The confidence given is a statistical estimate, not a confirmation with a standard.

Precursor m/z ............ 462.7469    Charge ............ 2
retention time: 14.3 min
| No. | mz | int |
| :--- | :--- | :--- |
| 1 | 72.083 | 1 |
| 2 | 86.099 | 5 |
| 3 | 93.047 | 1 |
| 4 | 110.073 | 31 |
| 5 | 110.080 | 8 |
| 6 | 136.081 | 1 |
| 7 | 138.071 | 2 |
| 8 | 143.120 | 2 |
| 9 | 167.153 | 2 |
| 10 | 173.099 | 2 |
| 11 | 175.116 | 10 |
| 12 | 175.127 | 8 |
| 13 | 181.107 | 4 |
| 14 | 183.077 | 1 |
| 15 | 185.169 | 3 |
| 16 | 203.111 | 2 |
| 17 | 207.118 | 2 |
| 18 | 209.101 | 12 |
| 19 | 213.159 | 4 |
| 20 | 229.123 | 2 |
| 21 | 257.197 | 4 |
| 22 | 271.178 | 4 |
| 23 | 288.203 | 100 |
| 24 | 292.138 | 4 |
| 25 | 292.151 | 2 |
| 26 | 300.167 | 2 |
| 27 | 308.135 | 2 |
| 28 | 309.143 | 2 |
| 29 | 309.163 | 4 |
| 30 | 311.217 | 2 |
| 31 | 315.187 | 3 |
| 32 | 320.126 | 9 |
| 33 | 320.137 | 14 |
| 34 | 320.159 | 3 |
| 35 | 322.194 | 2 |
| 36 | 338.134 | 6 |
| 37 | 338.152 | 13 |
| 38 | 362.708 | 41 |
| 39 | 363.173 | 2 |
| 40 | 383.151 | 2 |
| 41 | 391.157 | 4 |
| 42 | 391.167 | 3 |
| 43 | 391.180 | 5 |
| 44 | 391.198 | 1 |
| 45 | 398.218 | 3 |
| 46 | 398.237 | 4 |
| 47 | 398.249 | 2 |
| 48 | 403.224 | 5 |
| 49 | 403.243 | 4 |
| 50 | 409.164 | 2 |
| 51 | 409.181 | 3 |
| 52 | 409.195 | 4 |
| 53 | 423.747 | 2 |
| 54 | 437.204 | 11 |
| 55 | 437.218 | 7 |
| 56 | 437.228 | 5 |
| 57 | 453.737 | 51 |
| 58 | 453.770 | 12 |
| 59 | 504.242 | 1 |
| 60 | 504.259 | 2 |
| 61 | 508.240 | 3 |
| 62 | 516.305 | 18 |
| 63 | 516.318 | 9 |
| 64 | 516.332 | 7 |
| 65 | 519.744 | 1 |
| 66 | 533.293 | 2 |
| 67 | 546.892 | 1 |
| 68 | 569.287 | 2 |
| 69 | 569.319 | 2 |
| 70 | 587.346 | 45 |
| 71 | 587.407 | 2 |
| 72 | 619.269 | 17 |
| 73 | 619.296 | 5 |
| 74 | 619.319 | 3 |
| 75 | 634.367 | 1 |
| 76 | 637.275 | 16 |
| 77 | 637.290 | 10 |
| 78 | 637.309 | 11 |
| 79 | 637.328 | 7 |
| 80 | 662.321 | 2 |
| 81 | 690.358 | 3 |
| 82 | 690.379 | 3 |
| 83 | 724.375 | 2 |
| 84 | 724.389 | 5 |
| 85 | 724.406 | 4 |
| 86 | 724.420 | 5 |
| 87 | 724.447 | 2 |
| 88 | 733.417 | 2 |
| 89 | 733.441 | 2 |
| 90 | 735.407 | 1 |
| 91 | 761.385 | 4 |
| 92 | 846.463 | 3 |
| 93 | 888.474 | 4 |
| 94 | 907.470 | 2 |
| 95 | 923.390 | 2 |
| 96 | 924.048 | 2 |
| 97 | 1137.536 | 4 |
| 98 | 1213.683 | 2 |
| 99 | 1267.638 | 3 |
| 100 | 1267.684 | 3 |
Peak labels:
* 86.10 = imm. L/I
* 110.07 = imm. H
* 175.12 = y(1)
* 181.11 = int AH-CO
* 183.08 = b(2)-H2O
* 209.10 = int AH
* 271.18 = y(2)-NH3
* 288.20 = y(2)
* 320.14 = b(3)-H2O
* 338.15 = b(3)
* 362.71 = y(6)²⁺
* 391.17 = b(4)-H2O
* 398.22 = y(7)²⁺
* 403.22 = y(3)
* 409.18 = b(4)
* 453.74 = parent-H2O²⁺
* 504.26 = b(5)-H2O
* 516.32 = y(4)
* 587.35 = y(5)
* 619.27 = b(6)-H2O
* 637.29 = b(6)
* 724.41 = y(6)
First choice: EAHALDLR
Confidence: 0.99
Other candidates: none in contention
Modifications: none; Error: -3.5 ppm; Explained intensity: 57%; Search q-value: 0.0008; Precursor neutral mass: 923.479 Da; Order not fixed by the main ion series: none

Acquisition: Organism of origin: Streptomyces globisporus. Digested with trypsin. Recorded on TripleTOF 5600.